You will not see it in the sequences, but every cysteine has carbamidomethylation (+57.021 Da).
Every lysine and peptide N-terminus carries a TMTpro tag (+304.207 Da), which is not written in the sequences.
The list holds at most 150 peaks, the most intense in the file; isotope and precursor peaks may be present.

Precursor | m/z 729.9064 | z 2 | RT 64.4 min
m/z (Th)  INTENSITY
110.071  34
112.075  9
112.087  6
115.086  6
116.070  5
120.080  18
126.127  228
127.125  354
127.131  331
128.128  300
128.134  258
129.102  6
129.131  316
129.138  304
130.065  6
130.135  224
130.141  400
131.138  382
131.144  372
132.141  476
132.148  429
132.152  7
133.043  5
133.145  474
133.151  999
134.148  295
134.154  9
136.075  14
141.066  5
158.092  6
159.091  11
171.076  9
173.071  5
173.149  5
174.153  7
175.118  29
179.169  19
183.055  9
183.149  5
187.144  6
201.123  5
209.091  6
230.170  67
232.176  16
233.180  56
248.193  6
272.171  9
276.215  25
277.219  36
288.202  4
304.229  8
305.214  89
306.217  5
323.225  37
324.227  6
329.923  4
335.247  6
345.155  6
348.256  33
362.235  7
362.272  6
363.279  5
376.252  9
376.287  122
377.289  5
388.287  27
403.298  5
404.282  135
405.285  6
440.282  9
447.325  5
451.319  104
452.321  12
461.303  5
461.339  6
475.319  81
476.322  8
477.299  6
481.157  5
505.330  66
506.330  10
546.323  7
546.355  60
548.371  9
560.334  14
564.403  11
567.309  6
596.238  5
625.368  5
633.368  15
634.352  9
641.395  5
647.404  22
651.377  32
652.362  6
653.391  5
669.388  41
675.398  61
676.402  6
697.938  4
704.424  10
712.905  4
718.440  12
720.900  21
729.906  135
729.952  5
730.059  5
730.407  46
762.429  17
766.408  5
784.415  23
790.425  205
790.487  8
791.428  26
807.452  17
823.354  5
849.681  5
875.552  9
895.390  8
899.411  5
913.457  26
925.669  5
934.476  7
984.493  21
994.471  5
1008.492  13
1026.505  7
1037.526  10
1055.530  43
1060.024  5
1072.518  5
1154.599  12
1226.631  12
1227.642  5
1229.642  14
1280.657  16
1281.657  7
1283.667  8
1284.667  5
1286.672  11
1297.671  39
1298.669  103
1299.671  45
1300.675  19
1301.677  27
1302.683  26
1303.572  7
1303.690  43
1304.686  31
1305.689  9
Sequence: VAAEDW[Dioxidation]K (90%)
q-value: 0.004
Measured neutral mass: 1457.798 Da
Order not shown by the fragments: none
Annotation:
  133.151 reporter
  132.141 reporter
  133.145 reporter
  132.148 reporter
  130.141 reporter
  131.138 reporter
  131.144 reporter
  127.125 reporter
  127.131 reporter
  129.131 reporter
  129.138 reporter
  128.128 reporter
  134.148 reporter
  128.134 reporter
  126.127 reporter
  130.135 reporter
  790.425 b5
  404.282 b1
  729.906 precursor 2+
  376.287 a1
  451.319 y1
  305.214 tag ion
  475.319 b2
  675.398 b4
  546.355 b3
  730.407 precursor 2+ isotope
  1055.530 y6
  669.388 y2
  651.377 y2-H2O
  791.428 b5 isotope
  913.457 y4
  784.415 y3
  647.404 a4
  984.493 y5
  720.900 precursor-H2O 2+
  762.429 a5
  1008.492 b6
  452.321 y1 isotope
  159.091 imm. W
  1037.526 y6-H2O
  134.154 reporter
  476.322 b2 isotope
  132.152 reporter
  405.285 b1 isotope
  652.362 y2-NH3
  676.402 b4 isotope
  766.408 y3-H2O
  377.289 a1 isotope
  447.325 a2
  306.217 tag ion isotope

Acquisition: Material from Homo sapiens was analysed. Digested with trypsin. Fragmentation was carried out by HCD, with Orbitrap Exploris 480 as the instrument.